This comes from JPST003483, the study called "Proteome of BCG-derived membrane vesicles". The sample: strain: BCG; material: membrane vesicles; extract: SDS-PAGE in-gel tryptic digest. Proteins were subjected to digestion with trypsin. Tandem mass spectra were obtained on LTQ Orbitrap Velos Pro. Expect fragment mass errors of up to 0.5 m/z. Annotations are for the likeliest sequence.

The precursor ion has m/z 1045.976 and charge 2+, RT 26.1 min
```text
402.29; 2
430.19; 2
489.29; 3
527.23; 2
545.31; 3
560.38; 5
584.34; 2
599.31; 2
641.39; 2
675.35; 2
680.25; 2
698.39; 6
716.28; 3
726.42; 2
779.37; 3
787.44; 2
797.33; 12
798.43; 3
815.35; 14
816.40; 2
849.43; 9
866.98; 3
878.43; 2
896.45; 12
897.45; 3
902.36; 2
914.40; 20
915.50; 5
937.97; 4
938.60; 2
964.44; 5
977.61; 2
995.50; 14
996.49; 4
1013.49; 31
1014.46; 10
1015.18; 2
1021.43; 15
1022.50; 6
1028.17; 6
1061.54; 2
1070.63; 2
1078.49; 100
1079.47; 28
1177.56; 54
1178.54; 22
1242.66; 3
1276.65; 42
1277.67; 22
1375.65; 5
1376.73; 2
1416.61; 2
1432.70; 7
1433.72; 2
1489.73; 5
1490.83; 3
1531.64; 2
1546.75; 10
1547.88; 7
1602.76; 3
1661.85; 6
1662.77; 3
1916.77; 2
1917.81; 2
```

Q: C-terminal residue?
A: Arginine [R].

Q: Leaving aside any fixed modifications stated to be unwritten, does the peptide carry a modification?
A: The answer is yes: propionamide on C16.

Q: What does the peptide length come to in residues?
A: It contains 22 residues.

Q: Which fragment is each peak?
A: 430.19 -> b(5), 489.29 -> y(4), 527.23 -> b(6)-H2O, 545.31 -> b(6), 560.38 -> y(5), 675.35 -> y(6), 698.39 -> b(9)-H2O, 716.28 -> b(9), 797.33 -> b(10)-H2O, 798.43 -> b(10)-H2O 13C, 815.35 -> b(10), 816.40 -> b(10) 13C, 849.43 -> y(7), 866.98 -> y(18)²⁺, 896.45 -> b(11)-H2O, 914.40 -> b(11), 915.50 -> b(11) 13C, 937.97 -> y(20)²⁺, 964.44 -> y(8), 995.50 -> b(12)-H2O or y(21)²⁺, 1013.49 -> b(12), 1014.46 -> b(12) 13C, 1021.43 -> y(9), 1022.50 -> y(9) 13C, 1070.63 -> b(13), 1078.49 -> y(10), 1079.47 -> y(10) 13C, 1177.56 -> y(11), 1178.54 -> y(11) 13C, 1242.66 -> b(15), 1276.65 -> y(12), 1277.67 -> y(12) 13C, 1375.65 -> y(13), 1376.73 -> y(13) 13C, 1416.61 -> b(16), 1432.70 -> y(14), 1433.72 -> y(14) 13C, 1489.73 -> y(15), 1490.83 -> y(15) 13C, 1531.64 -> b(17), 1546.75 -> y(16), 1547.88 -> y(16) 13C, 1602.76 -> b(18), 1661.85 -> y(17), 1662.77 -> y(17) 13C, 1916.77 -> b(21), 1917.81 -> b(21) 13C

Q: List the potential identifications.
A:
#1 TDAAADGGGVVVGGDC[Propionamide]DASNLR: 0.90

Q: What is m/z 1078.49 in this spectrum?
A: m/z 1078.49: y(10), the last 10 residues (GGDCDASNLR), charge 1+.

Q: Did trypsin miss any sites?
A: No missed cleavages.